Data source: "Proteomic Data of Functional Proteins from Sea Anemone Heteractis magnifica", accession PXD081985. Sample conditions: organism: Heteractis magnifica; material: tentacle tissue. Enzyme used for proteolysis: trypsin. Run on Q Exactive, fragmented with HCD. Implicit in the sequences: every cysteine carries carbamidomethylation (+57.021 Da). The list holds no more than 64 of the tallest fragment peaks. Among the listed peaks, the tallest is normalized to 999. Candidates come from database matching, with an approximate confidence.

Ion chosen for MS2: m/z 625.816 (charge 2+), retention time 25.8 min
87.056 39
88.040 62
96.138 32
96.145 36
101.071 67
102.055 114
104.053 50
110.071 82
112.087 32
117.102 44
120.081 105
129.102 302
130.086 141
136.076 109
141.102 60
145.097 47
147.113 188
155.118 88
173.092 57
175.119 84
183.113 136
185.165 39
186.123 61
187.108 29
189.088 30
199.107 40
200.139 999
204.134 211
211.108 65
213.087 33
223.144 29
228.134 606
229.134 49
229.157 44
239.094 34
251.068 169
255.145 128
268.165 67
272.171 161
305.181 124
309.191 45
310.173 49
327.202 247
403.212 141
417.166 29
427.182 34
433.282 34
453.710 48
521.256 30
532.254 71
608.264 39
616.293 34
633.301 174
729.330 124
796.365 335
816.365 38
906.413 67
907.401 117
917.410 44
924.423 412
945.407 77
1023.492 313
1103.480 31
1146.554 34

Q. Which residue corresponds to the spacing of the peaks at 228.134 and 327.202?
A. The observed gap, 99.068, agrees with the residue mass of valine (V), 99.068.

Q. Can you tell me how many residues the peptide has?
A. 10 residues in total.

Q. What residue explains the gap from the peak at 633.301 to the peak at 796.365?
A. The match is tyrosine (Y): gap 163.064, residue mass 163.063.

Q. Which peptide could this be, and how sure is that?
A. NLVQYTEMPR (confidence 0.99)

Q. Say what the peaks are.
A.
200.139 → a2
228.134 → b2
924.423 → y7
796.365 → y6
1023.492 → y8
327.202 → b3
633.301 → y5
272.171 → y2
403.212 → y3
255.145 → y2-17
907.401 → y7-17
102.055 → E immonium
136.076 → Y immonium
175.119 → y1
532.254 → y4
101.071 → Q immonium
906.413 → y7-18
211.108 → b2-17
104.053 → M immonium
310.173 → b3-17
453.710 → y7-18^2+
309.191 → b3-18
87.056 → a1
112.087 → R-17 immonium